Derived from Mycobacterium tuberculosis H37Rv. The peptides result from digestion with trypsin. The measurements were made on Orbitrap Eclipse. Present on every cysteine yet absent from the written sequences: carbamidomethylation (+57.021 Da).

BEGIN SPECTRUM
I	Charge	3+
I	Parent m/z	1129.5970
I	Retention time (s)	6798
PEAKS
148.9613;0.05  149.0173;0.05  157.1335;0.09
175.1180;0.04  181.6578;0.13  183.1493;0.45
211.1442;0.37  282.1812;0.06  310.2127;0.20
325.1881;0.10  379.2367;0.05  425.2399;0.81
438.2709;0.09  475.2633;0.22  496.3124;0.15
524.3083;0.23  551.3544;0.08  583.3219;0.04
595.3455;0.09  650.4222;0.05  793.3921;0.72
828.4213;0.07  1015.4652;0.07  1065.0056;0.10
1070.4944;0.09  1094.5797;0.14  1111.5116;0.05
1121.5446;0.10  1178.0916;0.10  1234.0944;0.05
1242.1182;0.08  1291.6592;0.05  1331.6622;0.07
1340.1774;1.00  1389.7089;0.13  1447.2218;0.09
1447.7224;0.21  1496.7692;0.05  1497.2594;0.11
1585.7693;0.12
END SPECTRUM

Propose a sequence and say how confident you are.
AIPIVDVPVQLIVNSQDPYVRPYGYDQTAR
Conf.: very high, 99%

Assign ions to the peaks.
157.1335 is a2, 175.1180 is y1, 183.1493 is int. IP-CO, 211.1442 is int. IP, 282.1812 is b3, 310.2127 is int. PIV, 325.1881 is int. PVQ, 425.2399 is int. PIVD, 438.2709 is int. PVQL, 475.2633 is y4, 524.3083 is int. PIVDV, 551.3544 is int. PVQLI, 650.4222 is int. PVQLIV, 793.3921 is y13²⁺, 1015.4652 is y17²⁺, 1065.0056 is y18²⁺, 1070.4944 is y9, 1121.5446 is y19²⁺, 1178.0916 is y20²⁺, 1242.1182 is y21²⁺, 1291.6592 is y22²⁺, 1331.6622 is y23-NH3²⁺, 1340.1774 is y23²⁺, 1389.7089 is y24²⁺, 1447.2218 is y25²⁺, 1447.7224 is y25²⁺ 13C, 1496.7692 is y26²⁺, 1497.2594 is y26²⁺ 13C, 1585.7693 is y13

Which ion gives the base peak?
The ion y23²⁺ gives the peak at m/z 1340.1774; it corresponds to the last 23 residues (PVQLIVNSQDPYVRPYGYDQTAR), charge 2+.

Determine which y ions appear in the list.
y1, y4, y9, y13, y17, y18, y19, y20, y21, y22, y23, y24, y25 and y26.

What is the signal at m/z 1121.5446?
Identity of m/z 1121.5446: y19²⁺ - the last 19 residues (IVNSQDPYVRPYGYDQTAR), charge 2+.

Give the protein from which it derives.
Probable oxidoreductase EphD (ephD, P9WGS3), residues 237 to 266.